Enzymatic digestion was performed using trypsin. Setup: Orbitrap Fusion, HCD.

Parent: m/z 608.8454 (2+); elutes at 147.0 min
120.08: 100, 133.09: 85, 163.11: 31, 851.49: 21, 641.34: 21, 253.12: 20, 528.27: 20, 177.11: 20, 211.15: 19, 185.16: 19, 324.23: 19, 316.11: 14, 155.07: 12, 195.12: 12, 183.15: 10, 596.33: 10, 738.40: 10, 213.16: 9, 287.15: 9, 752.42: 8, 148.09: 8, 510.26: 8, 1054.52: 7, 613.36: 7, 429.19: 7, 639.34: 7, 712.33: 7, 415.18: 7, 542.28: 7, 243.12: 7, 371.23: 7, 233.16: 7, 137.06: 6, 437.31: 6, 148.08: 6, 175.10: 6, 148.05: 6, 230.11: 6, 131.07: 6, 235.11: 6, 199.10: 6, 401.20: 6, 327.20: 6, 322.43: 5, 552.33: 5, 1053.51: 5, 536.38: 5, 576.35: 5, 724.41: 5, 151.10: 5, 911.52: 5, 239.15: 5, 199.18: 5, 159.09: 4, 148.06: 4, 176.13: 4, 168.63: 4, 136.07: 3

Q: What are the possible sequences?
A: LVAEDIPLLFS, 99%

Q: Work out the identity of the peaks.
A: F immonium 120.08, b8 851.49, b6 641.34, y2 253.12, b5 528.27, a2 185.16, IPL internal 324.23, AED internal 316.11, b7 738.40, b2 213.16, b5-H2O 510.26, a6 613.36, AEDI internal 429.19, VAED internal 415.18, IPLL internal 437.31, y2-H2O 235.11, y5 576.35

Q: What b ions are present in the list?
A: b2, b5, b6, b7 and b8.

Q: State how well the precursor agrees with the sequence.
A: The expected m/z is 608.8448, making the error +0.9 ppm.

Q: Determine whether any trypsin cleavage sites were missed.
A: There are none.

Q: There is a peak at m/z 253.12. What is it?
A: mz=253.12; ion=y2; description=the last 2 residues (FS), charge 1+